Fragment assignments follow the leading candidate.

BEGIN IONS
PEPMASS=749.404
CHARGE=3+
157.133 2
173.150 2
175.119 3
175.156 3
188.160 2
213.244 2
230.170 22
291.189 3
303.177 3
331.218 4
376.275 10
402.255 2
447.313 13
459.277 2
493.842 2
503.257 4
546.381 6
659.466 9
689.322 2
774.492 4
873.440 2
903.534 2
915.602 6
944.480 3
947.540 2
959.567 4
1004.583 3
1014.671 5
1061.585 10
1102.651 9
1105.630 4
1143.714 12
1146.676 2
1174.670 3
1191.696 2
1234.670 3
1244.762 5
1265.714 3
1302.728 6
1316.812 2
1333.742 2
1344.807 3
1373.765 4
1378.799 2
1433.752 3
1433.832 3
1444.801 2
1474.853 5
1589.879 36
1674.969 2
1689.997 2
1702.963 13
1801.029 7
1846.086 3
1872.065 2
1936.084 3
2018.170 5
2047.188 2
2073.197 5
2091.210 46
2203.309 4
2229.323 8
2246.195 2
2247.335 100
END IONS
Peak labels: y1 +R (175.119) | y2 +Q (303.177) | y4 +AE (503.257) | y6 +AD (689.322) | y8 +AI (873.440) | y9 +A (944.480) | b4 (947.540) | b5 +N (1061.585) | b6 +L (1174.670) | b7 +Q (1302.728) | b8 +A (1373.765) | b9 +A (1444.801) | a6 (1146.676) | prec (2246.195) | intact tag (230.170)
Rank 1: [TMT6plex]-K[TMT6plex]Q[Deamidated]C[Carbamidomethyl]ANLQAAIADAEQR [0.70]; or [TMT6plex]-K[TMT6plex]QC[Carbamidomethyl]AN[Deamidated]LQAAIADAEQR [0.15]
Too few site-determining ions to place the modification firmly.

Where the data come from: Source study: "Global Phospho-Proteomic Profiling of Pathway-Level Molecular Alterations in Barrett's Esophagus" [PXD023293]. Organism: Homo sapiens. For digestion, trypsin was used. Acquisition instrument: Q Exactive HF-X. Note that fragments of known charge are reported as if singly charged.